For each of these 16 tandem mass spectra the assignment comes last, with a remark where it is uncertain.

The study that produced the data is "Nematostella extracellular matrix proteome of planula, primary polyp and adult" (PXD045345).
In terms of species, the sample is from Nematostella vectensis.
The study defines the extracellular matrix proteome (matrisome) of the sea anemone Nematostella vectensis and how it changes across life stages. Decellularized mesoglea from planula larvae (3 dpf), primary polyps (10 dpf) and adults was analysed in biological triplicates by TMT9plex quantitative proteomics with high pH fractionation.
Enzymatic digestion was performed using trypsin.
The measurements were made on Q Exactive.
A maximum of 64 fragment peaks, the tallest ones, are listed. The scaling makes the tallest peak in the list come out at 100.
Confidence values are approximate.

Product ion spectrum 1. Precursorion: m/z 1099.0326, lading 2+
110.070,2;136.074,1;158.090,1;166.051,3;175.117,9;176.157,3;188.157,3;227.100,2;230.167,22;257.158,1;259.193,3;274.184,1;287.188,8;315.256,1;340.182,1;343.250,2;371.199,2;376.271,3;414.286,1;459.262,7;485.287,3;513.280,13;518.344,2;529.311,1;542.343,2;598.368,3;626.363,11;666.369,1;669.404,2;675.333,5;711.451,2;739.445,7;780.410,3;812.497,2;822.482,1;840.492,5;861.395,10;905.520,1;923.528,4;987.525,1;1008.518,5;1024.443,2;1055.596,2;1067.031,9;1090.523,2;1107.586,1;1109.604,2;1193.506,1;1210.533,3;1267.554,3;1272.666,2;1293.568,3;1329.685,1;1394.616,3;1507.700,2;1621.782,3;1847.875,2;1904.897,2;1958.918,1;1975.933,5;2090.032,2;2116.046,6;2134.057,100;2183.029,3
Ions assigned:
230.167,tag ion
513.280,b3+
626.363,b4+
861.395,y8+
175.117,y1+
1067.031,precursor-CH4SO++
287.188,b1+
739.445,b5+
459.262,y4+
675.333,y6+
840.492,b6+
923.528,b7-CH4SO+
1394.616,y12-CH4SO+
598.368,a4+
485.287,a3+
259.193,a1+
1210.533,y10+
1293.568,y11-CH4SO+
1272.666,b9-CH4SO+
1507.700,y13-CH4SO+
711.451,a5+
1090.523,precursor-NH3++
371.199,y3-NH3+
812.497,a6+
158.090,y1-NH3+
822.482,b6-H2O+
340.182,internal PEL
1329.685,b10-CH4SO+
987.525,b7+
257.158,y2-NH3+
274.184,y2+
1193.506,y10-NH3+
Ranked matches:
* (tmt)-GPELLTM(ox)W(ox)FGESEANVR (moderate)
Measured neutral mass: 2196.051 Da

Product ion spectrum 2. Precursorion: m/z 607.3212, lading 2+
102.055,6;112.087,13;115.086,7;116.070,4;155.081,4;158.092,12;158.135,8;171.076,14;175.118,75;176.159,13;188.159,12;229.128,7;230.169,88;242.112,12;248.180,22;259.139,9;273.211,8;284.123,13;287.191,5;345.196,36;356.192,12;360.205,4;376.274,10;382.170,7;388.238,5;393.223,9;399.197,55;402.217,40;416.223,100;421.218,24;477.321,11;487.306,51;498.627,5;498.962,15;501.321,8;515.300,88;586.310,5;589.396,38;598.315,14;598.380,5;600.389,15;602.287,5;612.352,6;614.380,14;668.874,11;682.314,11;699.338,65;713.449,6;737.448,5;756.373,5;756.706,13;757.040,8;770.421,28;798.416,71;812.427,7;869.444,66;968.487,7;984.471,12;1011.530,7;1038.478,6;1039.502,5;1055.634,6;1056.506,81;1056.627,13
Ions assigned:
416.223,y4+
515.300,b3+
230.169,tag ion
175.118,y1+
798.416,b6+
869.444,y9+
699.338,y7+
399.197,y4-NH3+
487.306,a3+
402.217,b2+
345.196,b1+
770.421,a6+
598.315,precursor-H2O++
171.076,internal P(ox)G
284.123,internal PGE
112.087,imm(R-NH3)
242.112,internal P(ox)GA
158.092,y1-NH3+
682.314,y7-NH3+
229.128,y2-NH3+
968.487,b8+
812.427,y8+
102.055,imm(E)
612.352,b4+
602.287,y6+
155.081,internal PG
Ranked matches:
* (tmt)-DGLPGEP(ox)GAR (moderate)
Measured neutral mass: 1212.628 Da

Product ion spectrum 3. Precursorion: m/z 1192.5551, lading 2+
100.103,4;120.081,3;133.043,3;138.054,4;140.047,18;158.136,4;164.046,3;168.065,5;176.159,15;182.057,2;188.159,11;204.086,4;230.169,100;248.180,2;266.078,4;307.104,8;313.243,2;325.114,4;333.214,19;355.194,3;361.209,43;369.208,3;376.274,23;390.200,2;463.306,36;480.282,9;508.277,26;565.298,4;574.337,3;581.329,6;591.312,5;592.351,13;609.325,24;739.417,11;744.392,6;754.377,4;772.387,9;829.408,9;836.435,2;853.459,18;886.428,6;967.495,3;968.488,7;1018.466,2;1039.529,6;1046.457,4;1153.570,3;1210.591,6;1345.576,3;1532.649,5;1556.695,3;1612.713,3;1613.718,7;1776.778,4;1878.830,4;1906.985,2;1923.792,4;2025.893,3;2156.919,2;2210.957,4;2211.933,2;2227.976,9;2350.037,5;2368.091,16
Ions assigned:
230.169,tag ion
361.209,b1+
463.306,y2+
508.277,b2+
609.325,b3+
376.274,y1+
333.214,a1+
853.459,y5+
592.351,y3+
739.417,y4+
480.282,a2+
772.387,b4+
829.408,b5+
968.488,y6+
1210.591,y9+
886.428,b6+
744.392,a4+
1039.529,y7+
581.329,a3+
591.312,b3-H2O+
754.377,b4-H2O+
1046.457,b7+
1153.570,y8+
574.337,y3-H2O+
1345.576,b10+
120.081,imm(F)
1612.713,y13+
133.043,imm(C(cam))
836.435,y5-NH3+
1018.466,a7+
Ranked matches:
* (tmt)-MFTYGGC(cam)QGNAN(deam)NFESK(tmt) (very strong)
Modifications: a TMT 6/10/11-plex tag on the N-terminus, carbamidomethylation on C7, deamidation on N12 and a TMT 6/10/11-plex tag on K17; Intensity explained: 70%; Measured neutral mass: 2383.096 Da; Residues whose order the peaks leave open: none

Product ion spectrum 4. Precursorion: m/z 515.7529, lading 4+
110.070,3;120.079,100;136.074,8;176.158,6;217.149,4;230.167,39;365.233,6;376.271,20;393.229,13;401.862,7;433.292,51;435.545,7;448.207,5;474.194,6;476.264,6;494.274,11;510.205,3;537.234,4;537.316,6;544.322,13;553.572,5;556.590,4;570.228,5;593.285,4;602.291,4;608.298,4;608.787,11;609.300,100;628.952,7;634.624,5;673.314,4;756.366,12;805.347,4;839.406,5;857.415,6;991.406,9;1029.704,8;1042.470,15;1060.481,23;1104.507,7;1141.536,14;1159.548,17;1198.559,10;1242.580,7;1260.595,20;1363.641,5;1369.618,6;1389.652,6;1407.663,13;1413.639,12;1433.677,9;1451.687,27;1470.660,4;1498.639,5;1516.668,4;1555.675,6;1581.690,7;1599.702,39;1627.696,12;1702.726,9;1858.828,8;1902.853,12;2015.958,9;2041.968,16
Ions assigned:
609.300,b3+
120.079,imm(F)
433.292,y2+
1599.702,a13+
230.167,tag ion
1451.687,y12+
376.271,y1+
393.229,b1+
756.366,b4+
1627.696,b13+
494.274,b2+
1433.677,y12-H2O+
136.074,imm(Y)
1104.507,y9+
365.233,a1+
476.264,b2-H2O+
857.415,b5+
839.406,b5-H2O+
602.291,y10++
593.285,y10-H2O++
217.149,y2++
Ranked matches:
* (tmt)-YTDFTVFTAGAGEGK(tmt) and a calcium ion in place of two protons (+37.947 Da), position not fixed by the fragments (strong)
Measured neutral mass: 2058.982 Da

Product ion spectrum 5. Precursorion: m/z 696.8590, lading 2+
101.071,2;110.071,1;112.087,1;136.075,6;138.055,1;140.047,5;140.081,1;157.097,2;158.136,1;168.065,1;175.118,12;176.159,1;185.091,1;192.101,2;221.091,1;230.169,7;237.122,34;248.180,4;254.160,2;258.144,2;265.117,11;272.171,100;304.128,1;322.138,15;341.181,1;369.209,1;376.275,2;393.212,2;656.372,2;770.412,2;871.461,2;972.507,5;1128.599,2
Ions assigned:
272.171,y2+
237.122,a2+
322.138,b3+
175.118,y1+
265.117,b2+
136.075,imm(Y)
972.507,y9+
871.461,y8+
1128.599,y11+
770.412,y7+
254.160,y2-H2O+
157.097,internal GV
258.144,internal GVT
656.372,y6+
221.091,internal YG
112.087,imm(R-NH3)
304.128,b3-H2O+
Ranked matches:
* TYGVTTNGIVDPR (very strong)
Modifications: none; Intensity explained: 86%; Measured neutral mass: 1391.703 Da; Residues whose order the peaks leave open: T1-Y2, G8-D11

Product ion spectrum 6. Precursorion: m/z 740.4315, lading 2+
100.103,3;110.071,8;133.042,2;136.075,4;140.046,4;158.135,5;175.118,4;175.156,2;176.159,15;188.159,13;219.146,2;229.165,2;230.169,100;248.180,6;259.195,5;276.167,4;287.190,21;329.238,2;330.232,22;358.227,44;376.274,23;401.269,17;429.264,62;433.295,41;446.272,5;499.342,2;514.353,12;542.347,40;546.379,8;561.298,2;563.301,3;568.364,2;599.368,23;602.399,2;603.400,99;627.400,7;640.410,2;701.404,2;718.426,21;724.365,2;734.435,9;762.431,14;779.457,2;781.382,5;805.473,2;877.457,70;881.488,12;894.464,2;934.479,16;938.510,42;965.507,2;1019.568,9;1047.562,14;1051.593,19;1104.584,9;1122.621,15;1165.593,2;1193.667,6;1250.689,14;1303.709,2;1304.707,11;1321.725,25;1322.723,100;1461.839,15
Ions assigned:
230.169,tag ion
603.400,y4+
877.457,b7+
429.264,b3+
358.227,b2+
938.510,y7+
433.295,y2+
542.347,b4+
599.368,b5+
376.274,y1+
330.232,a2+
287.190,b1+
718.426,y5+
1051.593,y8+
401.269,a3+
934.479,b8+
1122.621,y9+
762.431,b6+
1047.562,b9+
881.488,y6+
514.353,a4+
1104.584,b10+
734.435,a6+
1019.568,a9+
546.379,y3+
1193.667,y10+
259.195,a1+
136.075,imm(Y)
701.404,y5-NH3+
Ranked matches:
* (tmt)-GAALGYDGLGK(tmt) (very strong)
Modifications: a TMT 6/10/11-plex tag on the N-terminus and a TMT 6/10/11-plex tag on K11; Intensity explained: 74%; Measured neutral mass: 1478.848 Da; Residues whose order the peaks leave open: none

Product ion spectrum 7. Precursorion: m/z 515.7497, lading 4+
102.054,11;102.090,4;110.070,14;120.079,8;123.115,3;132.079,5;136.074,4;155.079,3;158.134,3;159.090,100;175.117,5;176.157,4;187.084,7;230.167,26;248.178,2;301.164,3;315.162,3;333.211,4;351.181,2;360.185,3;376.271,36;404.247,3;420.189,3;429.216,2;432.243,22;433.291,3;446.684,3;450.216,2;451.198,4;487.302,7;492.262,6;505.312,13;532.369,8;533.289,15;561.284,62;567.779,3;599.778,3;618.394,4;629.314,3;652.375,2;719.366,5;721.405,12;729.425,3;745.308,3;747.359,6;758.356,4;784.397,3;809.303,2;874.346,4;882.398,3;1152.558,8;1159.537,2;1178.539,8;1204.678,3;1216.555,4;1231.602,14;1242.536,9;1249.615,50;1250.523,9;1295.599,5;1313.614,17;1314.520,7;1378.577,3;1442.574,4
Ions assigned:
159.090,imm(W)
561.284,b3+
376.271,y1+
230.167,tag ion
432.243,b2+
1313.614,y9+
533.289,a3+
505.312,y2+
102.054,imm(E)
487.302,y2-H2O+
1314.520,b9+
747.359,b4+
719.366,a4+
1295.599,y9-H2O+
333.211,a1+
1442.574,b10+
618.394,y3+
404.247,a2+
882.398,y5-NH3+
729.425,y4-NH3+
450.216,y5++
Ranked matches:
* (tmt)-MAEWP(ox)GLMDQLEK(tmt) plus a calcium ion in place of two protons (+37.947 Da), site not determined (weak)
* (tmt)-MAEWPGLM(ox)DQLEK(tmt) and a calcium ion in place of two protons (+37.947 Da), position not fixed by the fragments (very weak)
Localization is not certain.
Measured neutral mass: 2058.970 Da

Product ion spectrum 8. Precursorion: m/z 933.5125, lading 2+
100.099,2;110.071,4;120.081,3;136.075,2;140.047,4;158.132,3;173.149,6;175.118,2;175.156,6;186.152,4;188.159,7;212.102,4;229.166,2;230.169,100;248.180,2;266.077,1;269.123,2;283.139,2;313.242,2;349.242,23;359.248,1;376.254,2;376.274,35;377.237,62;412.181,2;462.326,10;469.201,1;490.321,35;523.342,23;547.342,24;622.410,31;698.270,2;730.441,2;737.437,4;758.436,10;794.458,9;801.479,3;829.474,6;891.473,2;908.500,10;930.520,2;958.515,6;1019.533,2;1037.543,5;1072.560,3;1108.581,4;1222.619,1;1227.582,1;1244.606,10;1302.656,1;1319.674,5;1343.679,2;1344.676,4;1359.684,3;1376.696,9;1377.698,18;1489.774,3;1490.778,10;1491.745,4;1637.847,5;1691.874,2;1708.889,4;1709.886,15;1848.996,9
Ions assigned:
230.169,tag ion
377.237,b1+
490.321,b2+
376.274,y1+
622.410,y3+
547.342,b3+
523.342,y2+
349.242,a1+
1244.606,b10+
462.326,a2+
908.500,y6+
758.436,b5+
794.458,y5+
1376.696,y11+
958.515,b7+
829.474,b6+
1319.674,y10+
1037.543,y7+
1108.581,y8+
212.102,internal PN
737.437,y4+
120.081,imm(F)
801.479,a6+
1489.774,y12+
1072.560,b8+
730.441,a5+
1343.679,b11+
283.139,internal PNA
930.520,a7+
412.181,internal PNAE
891.473,y6-NH3+
1019.533,y7-H2O+
269.123,internal GPN
1222.619,y9+
1227.582,b10-NH3+
359.248,y1-NH3+
1302.656,y10-NH3+
Ranked matches:
* (tmt)-FLGPNAENGDVFK(tmt) (very strong)
Modifications: a TMT 6/10/11-plex tag on the N-terminus and a TMT 6/10/11-plex tag on K13; Intensity explained: 79%; Measured neutral mass: 1865.010 Da; Residues whose order the peaks leave open: none

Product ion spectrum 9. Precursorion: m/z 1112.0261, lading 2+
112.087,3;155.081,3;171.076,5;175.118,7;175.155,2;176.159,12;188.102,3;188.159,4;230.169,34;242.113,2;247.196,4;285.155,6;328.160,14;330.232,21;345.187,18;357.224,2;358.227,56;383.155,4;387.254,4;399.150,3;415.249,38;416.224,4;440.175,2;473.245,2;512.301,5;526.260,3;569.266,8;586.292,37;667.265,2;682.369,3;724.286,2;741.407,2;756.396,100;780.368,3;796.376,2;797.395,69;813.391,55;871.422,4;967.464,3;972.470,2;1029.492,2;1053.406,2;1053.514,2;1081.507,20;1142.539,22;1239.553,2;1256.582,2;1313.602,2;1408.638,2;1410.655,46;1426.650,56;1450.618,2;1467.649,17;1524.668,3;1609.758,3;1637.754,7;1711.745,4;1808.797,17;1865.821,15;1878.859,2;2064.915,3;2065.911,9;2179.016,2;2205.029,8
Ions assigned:
756.396,y8+
797.395,b6+
358.227,b1+
1426.650,y15+
415.249,b2+
586.292,y6+
230.169,tag ion
1142.539,y12+
330.232,a1+
1081.507,b9+
345.187,y3+
1467.649,b13+
1808.797,y19+
1865.821,y20+
328.160,y3-NH3+
569.266,y6-NH3+
175.118,y1+
1637.754,b15+
171.076,internal P(ox)G
512.301,b3+
383.155,internal PP(ox)GD
871.422,y9+
1711.745,y18+
387.254,a2+
416.224,y4+
1524.668,b14+
1609.758,a15+
112.087,imm(R-NH3)
780.368,b6-NH3+
682.369,b5+
967.464,b8+
399.150,internal P(ox)GDP(ox)
155.081,internal GP
1239.553,y13-NH3+
473.245,y5+
242.113,internal P(ox)GA
1256.582,y13+
1053.514,a9+
1313.602,y14+
1029.492,y11+
1450.618,b13-NH3+
1878.859,b18+
972.470,y10+
1408.638,y15-H2O+
Ranked matches:
* (tmt)-QGPP(ox)GDP(ox)GNP(ox)GTDGLP(ox)GAP(ox)GR (moderate)
Measured neutral mass: 2222.038 Da

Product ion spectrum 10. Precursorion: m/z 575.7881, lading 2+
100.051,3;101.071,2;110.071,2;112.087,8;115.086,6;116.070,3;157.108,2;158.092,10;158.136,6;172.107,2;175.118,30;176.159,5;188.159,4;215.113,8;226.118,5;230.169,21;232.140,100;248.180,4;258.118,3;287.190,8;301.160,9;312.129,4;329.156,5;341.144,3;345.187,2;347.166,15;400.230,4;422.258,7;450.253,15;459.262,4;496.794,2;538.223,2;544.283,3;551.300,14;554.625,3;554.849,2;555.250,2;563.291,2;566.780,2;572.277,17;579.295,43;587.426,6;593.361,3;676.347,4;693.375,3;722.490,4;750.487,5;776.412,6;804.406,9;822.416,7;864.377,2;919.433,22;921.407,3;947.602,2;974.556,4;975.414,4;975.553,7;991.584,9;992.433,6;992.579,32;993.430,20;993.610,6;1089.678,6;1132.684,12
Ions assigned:
232.140,y2+
579.295,b3+
175.118,y1+
919.433,b6+
230.169,tag ion
572.277,y5+
347.166,y3+
450.253,b2+
551.300,a3+
158.092,y1-NH3+
804.406,b5+
287.190,b1+
112.087,imm(R-NH3)
215.113,y2-NH3+
422.258,a2+
776.412,a5+
329.156,y3-H2O+
226.118,internal PQ
676.347,b4+
341.144,internal PQN(deam)
555.250,y5-NH3+
157.108,y1-H2O+
864.377,y7+
101.071,imm(Q)
566.780,precursor-H2O++
Ranked matches:
* (tmt)-GYEPQN(deam)GR (very strong)
Modifications: a TMT 6/10/11-plex tag on the N-terminus and deamidation on N6; Intensity explained: 63%; Measured neutral mass: 1149.562 Da; Residues whose order the peaks leave open: none

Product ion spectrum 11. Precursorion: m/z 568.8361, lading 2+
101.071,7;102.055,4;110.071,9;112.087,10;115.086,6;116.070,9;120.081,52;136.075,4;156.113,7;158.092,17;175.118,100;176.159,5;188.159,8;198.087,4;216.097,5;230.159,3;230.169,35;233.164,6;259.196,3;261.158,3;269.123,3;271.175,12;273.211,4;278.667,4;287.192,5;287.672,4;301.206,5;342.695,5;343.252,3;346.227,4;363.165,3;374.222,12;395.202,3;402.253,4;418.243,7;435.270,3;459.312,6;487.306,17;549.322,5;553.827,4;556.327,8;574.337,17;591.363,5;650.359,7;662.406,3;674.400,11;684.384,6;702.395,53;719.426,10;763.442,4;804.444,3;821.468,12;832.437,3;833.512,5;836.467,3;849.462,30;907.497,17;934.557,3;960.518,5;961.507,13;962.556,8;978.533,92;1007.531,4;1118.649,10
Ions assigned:
175.118,y1+
120.081,imm(F)
230.169,tag ion
158.092,y1-NH3+
112.087,imm(R-NH3)
719.426,b5+
301.206,b1+
549.322,b3+
402.253,b2+
102.055,imm(E)
273.211,a1+
662.406,b4+
Ranked matches:
* (tmt)-ATFLGLER selected as M+1 (very strong)
Modifications: a TMT 6/10/11-plex tag on the N-terminus; Intensity explained: 34%; Measured neutral mass: 1135.658 Da (M+1 peak); Residues whose order the peaks leave open: L6-E7

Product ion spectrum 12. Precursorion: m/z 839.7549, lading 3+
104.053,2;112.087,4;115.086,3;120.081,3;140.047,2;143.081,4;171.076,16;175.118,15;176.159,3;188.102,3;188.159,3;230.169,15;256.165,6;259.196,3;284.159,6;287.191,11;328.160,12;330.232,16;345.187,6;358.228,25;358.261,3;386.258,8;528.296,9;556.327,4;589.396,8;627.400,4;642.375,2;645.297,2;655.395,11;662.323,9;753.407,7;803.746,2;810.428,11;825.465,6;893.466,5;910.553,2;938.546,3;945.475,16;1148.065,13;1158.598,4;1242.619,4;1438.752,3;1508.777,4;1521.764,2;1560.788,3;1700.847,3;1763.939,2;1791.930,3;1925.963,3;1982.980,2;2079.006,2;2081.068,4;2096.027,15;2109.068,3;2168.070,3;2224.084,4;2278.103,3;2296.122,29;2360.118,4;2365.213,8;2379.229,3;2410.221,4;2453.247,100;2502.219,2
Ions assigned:
358.228,b2+
330.232,a2+
945.475,y9+
175.118,y1+
2096.027,y21-CH4SO+
230.169,tag ion
328.160,y3-NH3+
810.428,b7+
287.191,b1+
662.323,y6+
528.296,b4+
753.407,b6+
284.159,internal P(ox)GL
345.187,y3+
893.466,b8-CH4SO+
1158.598,y11+
112.087,imm(R-NH3)
1242.619,y12-NH3+
1508.777,b14-CH4SO+
2109.068,b20-CH4SO+
1560.788,y15+
120.081,imm(F)
259.196,a1+
1700.847,y17-CH4SO+
1791.930,b17-CH4SO+
1925.963,y19-CH4SO+
1982.980,y20-CH4SO+
104.053,imm(M)
645.297,y6-NH3+
Ranked matches:
* (tmt)-GAP(ox)GPQGM(ox)MGLTGRP(ox)GLP(ox)GFP(ox)GR (moderate)
* (tmt)-GAP(ox)GPQGMM(ox)GLTGRP(ox)GLP(ox)GFP(ox)GR (very weak)
Localization is not certain.
Measured neutral mass: 2516.243 Da

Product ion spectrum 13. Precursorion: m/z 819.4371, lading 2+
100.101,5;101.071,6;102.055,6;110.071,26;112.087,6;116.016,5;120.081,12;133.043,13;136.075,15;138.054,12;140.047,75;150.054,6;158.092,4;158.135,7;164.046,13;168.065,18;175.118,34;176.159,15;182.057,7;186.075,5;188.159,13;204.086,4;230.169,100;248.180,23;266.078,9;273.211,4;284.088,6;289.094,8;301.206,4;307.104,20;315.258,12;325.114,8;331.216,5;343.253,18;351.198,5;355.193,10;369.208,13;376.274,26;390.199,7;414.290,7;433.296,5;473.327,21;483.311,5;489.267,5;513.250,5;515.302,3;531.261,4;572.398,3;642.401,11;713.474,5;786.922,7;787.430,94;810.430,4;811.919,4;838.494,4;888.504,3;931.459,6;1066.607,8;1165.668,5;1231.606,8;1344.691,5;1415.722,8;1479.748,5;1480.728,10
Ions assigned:
230.169,tag ion
175.118,y1+
343.253,b1+
133.043,imm(C(cam))
315.258,a1+
642.401,b4+
414.290,b2+
931.459,y8-CH4SO+
112.087,imm(R-NH3)
102.055,imm(E)
158.092,y1-NH3+
888.504,b6+
Ranked matches:
* (tmt)-LALDVM(ox)SC(cam)EVVR selected as M+1 (weak)
Measured neutral mass: 1636.860 Da (M+1 peak)

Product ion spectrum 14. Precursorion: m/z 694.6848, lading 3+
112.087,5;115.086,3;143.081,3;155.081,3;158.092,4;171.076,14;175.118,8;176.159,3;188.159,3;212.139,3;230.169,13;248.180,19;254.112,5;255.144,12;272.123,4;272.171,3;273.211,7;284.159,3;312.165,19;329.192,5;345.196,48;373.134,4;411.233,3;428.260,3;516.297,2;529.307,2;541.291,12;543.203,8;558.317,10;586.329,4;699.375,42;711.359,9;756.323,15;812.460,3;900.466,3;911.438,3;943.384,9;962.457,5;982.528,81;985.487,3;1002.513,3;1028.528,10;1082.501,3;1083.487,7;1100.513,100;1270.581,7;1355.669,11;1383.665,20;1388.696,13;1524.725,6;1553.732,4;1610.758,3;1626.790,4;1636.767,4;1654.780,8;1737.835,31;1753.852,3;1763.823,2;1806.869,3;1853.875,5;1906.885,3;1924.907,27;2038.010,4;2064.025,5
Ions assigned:
1100.513,b9+
982.528,y10+
345.196,b1+
699.375,y7+
1737.835,y18+
1383.665,b12+
312.165,y3-NH3+
171.076,internal P(ox)G
230.169,tag ion
255.144,y2-NH3+
541.291,b3-NH3+
1355.669,a12+
558.317,b3+
711.359,b5-NH3+
543.203,internal P(ox)GP(ox)SGD
1654.780,b15+
175.118,y1+
1270.581,b11+
1083.487,b9-NH3+
1524.725,y16+
112.087,imm(R-NH3)
254.112,internal P(ox)GT-H2O
329.192,y3+
1636.767,b15-H2O+
586.329,y6+
1553.732,b14+
1626.790,a15+
158.092,y1-NH3+
272.123,internal P(ox)GT
373.134,internal P(ox)SGD
272.171,y2+
1082.501,b9-H2O+
1753.852,b16+
284.159,internal P(ox)GL
985.487,b8+
155.081,internal GP
911.438,b7-NH3+
812.460,y8+
428.260,y4+
411.233,y4-NH3+
143.081,internal P(ox)G-CO
529.307,y5+
Ranked matches:
* (tmt)-DGRP(ox)GP(ox)SGDP(ox)GLP(ox)GTVGPR (moderate)
Measured neutral mass: 2081.033 Da

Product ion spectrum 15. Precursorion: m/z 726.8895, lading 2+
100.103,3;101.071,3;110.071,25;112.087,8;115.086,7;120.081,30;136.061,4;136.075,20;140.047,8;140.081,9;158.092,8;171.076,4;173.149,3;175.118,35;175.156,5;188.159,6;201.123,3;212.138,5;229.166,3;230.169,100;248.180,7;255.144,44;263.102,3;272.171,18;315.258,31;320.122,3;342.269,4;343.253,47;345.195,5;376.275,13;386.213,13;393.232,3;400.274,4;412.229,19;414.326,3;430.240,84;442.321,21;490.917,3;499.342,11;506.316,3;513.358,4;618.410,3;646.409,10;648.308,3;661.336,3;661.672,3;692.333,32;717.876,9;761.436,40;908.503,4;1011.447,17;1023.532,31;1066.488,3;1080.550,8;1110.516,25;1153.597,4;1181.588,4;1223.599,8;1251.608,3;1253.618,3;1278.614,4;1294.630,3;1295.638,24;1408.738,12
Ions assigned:
230.169,tag ion
430.240,y4+
343.253,b1+
255.144,y2-NH3+
761.436,b5+
175.118,y1+
692.333,y6+
1023.532,b7+
315.258,a1+
120.081,imm(F)
1110.516,y10+
442.321,b2+
412.229,y4-H2O+
272.171,y2+
1011.447,y9+
499.342,b3+
646.409,b4+
717.876,precursor-H2O++
158.092,y1-NH3+
1080.550,b8+
112.087,imm(R-NH3)
908.503,b6+
263.102,internal FD
414.326,a2+
320.122,internal GFD
Ranked matches:
* (tmt)-IVGFDFDGTPR (very strong)
Modifications: a TMT 6/10/11-plex tag on the N-terminus; Intensity explained: 72%; Measured neutral mass: 1451.764 Da; Residues whose order the peaks leave open: none

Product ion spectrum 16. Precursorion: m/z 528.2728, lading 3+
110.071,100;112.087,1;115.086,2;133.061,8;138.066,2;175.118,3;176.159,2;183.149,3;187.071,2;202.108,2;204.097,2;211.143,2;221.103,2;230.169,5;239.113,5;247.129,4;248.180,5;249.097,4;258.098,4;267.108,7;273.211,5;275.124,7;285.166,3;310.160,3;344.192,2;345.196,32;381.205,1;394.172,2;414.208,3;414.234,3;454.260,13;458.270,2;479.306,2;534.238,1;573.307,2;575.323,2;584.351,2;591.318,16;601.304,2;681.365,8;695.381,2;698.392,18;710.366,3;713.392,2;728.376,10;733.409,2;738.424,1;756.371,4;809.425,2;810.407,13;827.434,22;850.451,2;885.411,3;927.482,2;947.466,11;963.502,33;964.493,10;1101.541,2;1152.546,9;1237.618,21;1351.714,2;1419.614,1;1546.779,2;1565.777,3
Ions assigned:
110.071,imm(H)
345.196,b1+
827.434,y8+
698.392,y7+
591.318,a3+
810.407,y8-NH3+
454.260,a2+
947.466,y9-NH3+
964.493,y9+
728.376,a4+
1152.546,b8-NH3+
681.365,y7-NH3+
133.061,y1+
275.124,internal HH
267.108,internal HE
239.113,internal HE-CO
230.169,tag ion
756.371,b4+
249.097,internal HE-H2O
247.129,internal HH-CO
183.149,internal PL-CO
285.166,internal GAR
414.234,y4+
885.411,b5+
414.208,internal EGAR
310.160,b3++
204.097,y2+
211.143,internal PL
1101.541,y10+
809.425,y8-H2O+
187.071,y2-NH3+
601.304,b3-H2O+
112.087,imm(R-NH3)
Ranked matches:
* (tmt)-DHHHEGARPLAN (very strong)
Modifications: a TMT 6/10/11-plex tag on the N-terminus; Intensity explained: 74%; Measured neutral mass: 1581.797 Da; Residues whose order the peaks leave open: G6-R8, P9-L10